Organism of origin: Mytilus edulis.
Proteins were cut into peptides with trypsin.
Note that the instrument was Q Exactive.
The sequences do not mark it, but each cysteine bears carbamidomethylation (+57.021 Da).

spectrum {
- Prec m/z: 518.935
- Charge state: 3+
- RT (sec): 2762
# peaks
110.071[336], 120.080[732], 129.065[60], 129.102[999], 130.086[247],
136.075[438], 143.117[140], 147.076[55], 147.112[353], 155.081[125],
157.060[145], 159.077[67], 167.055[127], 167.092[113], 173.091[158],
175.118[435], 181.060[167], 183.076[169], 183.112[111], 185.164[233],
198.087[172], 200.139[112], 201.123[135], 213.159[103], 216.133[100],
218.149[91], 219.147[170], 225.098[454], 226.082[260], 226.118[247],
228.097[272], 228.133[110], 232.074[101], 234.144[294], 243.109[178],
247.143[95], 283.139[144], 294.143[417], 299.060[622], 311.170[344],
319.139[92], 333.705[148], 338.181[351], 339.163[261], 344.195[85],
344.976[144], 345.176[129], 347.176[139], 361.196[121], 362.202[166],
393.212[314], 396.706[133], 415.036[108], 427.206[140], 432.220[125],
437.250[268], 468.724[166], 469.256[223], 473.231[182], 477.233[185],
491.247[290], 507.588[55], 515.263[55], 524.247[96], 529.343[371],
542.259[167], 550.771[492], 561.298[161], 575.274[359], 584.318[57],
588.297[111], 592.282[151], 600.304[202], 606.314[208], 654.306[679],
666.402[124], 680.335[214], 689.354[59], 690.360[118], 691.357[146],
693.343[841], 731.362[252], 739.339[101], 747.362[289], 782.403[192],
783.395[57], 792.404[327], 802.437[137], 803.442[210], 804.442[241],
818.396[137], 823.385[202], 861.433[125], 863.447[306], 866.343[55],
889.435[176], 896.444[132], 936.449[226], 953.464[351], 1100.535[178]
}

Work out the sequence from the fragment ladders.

Precursor: m/z 518.935; charge: 3+; neutral mass: 1553.783 Da.

y series read C-terminus first; origin at water plus a proton (19.018):
y1 147.112: +128.094 = K
y2 234.144: +87.032 = S
y3 362.202: +128.058 = Q
y4 491.247: +129.045 = E
y5 654.306: +163.059 = Y
y6 782.403: +128.097 = K
y7 896.444: +114.041 = N
y8 953.464: +57.020 = G
y9 1100.535: +147.071 = F
Beyond the last y ion, up to the whole peptide (MH+): 454.26 = an unassigned stretch

That gives <454.26>FGNKYEQSK; these steps do not settle the rest.

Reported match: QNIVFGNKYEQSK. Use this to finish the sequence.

454.26: QNIV, 454.254 by calculation
The peptide's calculated mass is 1553.784 Da.

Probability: 0.99
Assignments: 129.102 -> y1-H2O, 120.080 -> imm. F, 654.306 -> y5, 550.771 -> y9^2+, 225.098 -> b2-H2O, 136.075 -> imm. Y, 147.112 -> y1, 953.464 -> y8, 338.181 -> b3-H2O, 234.144 -> y2, 491.247 -> y4, 437.250 -> b4-H2O, 339.163 -> b3-NH3, 226.082 -> b2-NH3, 130.086 -> y1-NH3, 600.304 -> y10^2+, 782.403 -> y6, 477.233 -> y8^2+, 473.231 -> y4-H2O, 1100.535 -> y9, 243.109 -> b2, 542.259 -> y9-NH3^2+, 362.202 -> y3, 468.724 -> y8-NH3^2+, 173.091 -> y3-NH3^2+, 896.444 -> y7, 345.176 -> y3-NH3, 588.297 -> b10-H2O^2+, 216.133 -> y2-H2O, 319.139 -> FGN internal, 344.195 -> y3-H2O, 584.318 -> b5-H2O